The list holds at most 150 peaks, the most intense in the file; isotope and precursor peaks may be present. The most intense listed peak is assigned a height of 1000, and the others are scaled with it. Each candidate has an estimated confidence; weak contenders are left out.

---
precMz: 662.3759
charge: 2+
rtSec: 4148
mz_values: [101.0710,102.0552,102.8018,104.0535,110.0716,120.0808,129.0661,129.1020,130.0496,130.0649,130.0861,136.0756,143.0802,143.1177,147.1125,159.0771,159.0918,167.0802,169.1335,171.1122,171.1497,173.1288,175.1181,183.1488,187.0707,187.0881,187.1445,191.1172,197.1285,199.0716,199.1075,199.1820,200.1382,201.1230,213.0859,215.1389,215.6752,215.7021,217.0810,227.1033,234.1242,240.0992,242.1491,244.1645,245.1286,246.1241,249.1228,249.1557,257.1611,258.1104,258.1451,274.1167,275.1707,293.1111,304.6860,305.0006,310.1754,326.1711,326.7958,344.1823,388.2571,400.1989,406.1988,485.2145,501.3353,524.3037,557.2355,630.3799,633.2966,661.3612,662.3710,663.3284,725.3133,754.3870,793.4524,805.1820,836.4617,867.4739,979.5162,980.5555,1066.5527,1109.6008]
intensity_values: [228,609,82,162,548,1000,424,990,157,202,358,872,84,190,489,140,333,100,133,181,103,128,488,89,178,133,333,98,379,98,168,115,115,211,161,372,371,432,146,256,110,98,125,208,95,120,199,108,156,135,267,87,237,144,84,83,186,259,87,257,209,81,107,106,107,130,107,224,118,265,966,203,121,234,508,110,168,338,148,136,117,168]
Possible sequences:
1) LTEILTETIYK: near certain, 99%
PTMs: none
Theoretical neutral mass: 1322.7333 Da
Precursor mass error: +3.0 ppm
Backbone bonds with an ion: 7 of 10
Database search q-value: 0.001
Measured neutral mass: 1322.737 Da
Order not shown by the fragments: L1-T2, T6-E7, T8-I9
Peak annotations:
- y1-H2O, 129.1020
- parent++, 662.3710
- Y immonium, 136.0756
- E immonium, 102.0552
- y1, 147.1125
- b2-H2O, 197.1285
- b2, 215.1389
- y1-NH3, 130.0861
- y7, 867.4739
- a2, 187.1445
- b3-H2O, 326.1711
- b3, 344.1823
- y6, 754.3870
- y2, 310.1754
- y9, 1109.6008
- y8, 980.5555
- y4, 524.3037
Another precursor seems to contribute: AGESWYEIIQK/2 at m/z 662.33, with b2 129.0661, y2 275.1707, y4 501.3353, y5 630.3799, y7 979.5162, y8 1066.5527

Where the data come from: Enzyme: trypsin. Instrument: Q Exactive HF-X; fragmentation: HCD.